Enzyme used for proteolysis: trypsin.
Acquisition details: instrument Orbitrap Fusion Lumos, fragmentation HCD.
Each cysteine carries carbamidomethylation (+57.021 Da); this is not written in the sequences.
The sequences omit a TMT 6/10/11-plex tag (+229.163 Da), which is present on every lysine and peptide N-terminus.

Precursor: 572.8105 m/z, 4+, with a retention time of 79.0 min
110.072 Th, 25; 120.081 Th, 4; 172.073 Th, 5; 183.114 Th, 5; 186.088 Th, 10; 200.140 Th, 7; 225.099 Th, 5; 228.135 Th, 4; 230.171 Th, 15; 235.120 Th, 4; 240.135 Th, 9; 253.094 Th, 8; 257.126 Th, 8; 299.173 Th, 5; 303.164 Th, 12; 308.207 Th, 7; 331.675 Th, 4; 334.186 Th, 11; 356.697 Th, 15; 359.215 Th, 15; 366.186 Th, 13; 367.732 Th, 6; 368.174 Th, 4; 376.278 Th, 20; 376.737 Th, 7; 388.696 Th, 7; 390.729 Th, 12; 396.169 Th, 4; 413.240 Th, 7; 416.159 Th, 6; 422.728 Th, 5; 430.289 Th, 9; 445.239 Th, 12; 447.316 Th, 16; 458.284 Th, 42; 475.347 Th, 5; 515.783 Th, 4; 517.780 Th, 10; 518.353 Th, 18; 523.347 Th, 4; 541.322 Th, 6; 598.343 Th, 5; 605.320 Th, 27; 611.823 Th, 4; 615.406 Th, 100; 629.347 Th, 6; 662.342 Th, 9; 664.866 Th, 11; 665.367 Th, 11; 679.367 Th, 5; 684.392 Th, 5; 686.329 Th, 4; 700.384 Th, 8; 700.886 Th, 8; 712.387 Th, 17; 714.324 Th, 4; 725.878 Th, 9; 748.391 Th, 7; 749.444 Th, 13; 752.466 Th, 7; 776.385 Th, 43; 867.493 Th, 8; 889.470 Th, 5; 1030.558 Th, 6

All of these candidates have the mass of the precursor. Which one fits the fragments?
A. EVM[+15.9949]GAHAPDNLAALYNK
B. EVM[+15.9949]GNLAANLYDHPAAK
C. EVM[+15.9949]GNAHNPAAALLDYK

EVM[+15.9949]GNLAANLYDHPAAK (B). Count of matched b and y ions: 5 for A, 19 for B and 6 for C.

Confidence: 99%
Peak identities: y1 376.278, y2 447.316, y3 518.353, y4 615.406, y4 2+ 308.207, y5 752.466, y5 2+ 376.737, y6 867.493, y7 1030.558, y7 2+ 515.783, y9 2+ 629.347, y10 2+ 664.866, y11 2+ 700.384, b1 359.215, b2 458.284, b3 605.320, b4 662.342, b5 776.385, b6 889.470, b3-CH4SO 541.322, b4-CH4SO 598.343, b5-CH4SO 712.387, a2 430.289, a5 748.391, int. GN 172.073, int. AN 186.088, int. NL-CO 200.140, int. DH-CO 225.099, int. NL 228.135, int. HP 235.120, int. PAA 240.135, int. DH 253.094, int. AAN 257.126, int. NLA 299.173, int. YDH 416.159, imm. H 110.072, whole tag 230.171, y10 2+ iso1 665.367, y11 2+ iso1 700.886